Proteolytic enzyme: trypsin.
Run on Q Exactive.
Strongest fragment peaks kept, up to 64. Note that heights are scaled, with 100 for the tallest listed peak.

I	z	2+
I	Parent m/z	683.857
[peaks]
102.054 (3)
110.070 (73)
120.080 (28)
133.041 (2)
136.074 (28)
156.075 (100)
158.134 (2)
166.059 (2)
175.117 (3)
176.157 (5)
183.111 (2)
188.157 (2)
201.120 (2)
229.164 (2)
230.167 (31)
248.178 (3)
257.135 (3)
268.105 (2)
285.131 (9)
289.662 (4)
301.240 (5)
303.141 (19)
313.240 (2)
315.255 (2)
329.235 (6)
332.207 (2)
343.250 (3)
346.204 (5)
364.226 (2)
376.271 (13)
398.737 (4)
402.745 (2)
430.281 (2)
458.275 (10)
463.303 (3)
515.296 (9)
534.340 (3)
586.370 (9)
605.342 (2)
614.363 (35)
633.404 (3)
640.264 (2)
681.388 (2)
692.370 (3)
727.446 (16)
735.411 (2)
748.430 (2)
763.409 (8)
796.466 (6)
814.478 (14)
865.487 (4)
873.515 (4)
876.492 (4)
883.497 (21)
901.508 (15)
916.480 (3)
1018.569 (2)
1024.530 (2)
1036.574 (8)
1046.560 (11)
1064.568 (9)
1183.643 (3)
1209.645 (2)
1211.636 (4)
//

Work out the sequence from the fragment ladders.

The precursor ion (m/z 683.857, charge 2+) has a neutral mass of 1365.699 Da.

y series, C-terminal residue first, counted from water plus a proton (19.018):
y1 156.075: +137.057 = H
y2 303.141: +147.066 = F
y? 640.264: +337.123 = an unassigned stretch
Gap between the last y ion and the whole peptide (MH+): 726.44 = an unassigned stretch

b ladder from the N-terminus, baseline proton = 1.007:
b1 329.235: +328.228 = V with the terminal +229.16
b2 458.275: +129.040 = E
b3 515.296: +57.021 = G
b4 614.363: +99.067 = V
b5 727.446: +113.083 = L/I
b6 814.478: +87.032 = S
b7 901.508: +87.030 = S
b8 1064.568: +163.060 = Y
b9 1211.636: +147.068 = F
Delta mass, final b ion to full peptide (MH+ minus water): 137.06 = H

The spectrum matches [+229.1629]-VEGVISSYFH, whose calculated mass is 1365.713 Da. The steps do not tell L from I, so the letters chosen there are not shown by the ladders.

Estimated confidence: 99%
What each peak is: 102.054 [imm E] | 110.070 [imm H] | 120.080 [imm F] | 136.074 [imm Y] | 156.075 [y1] | 183.111 [internal IS-H2O] | 201.120 [internal IS] | 230.167 [intact tag] | 285.131 [y2-H2O] | 301.240 [a1] | 303.141 [y2] | 329.235 [b1] | 430.281 [a2] | 458.275 [b2] | 515.296 [b3] | 586.370 [a4] | 614.363 [b4] | 640.264 [y5] | 727.446 [b5] | 796.466 [b6-H2O] | 814.478 [b6] | 873.515 [a7] | 883.497 [b7-H2O] | 901.508 [b7] | 1036.574 [a8] | 1046.560 [b8-H2O] | 1064.568 [b8] | 1183.643 [a9] | 1211.636 [b9]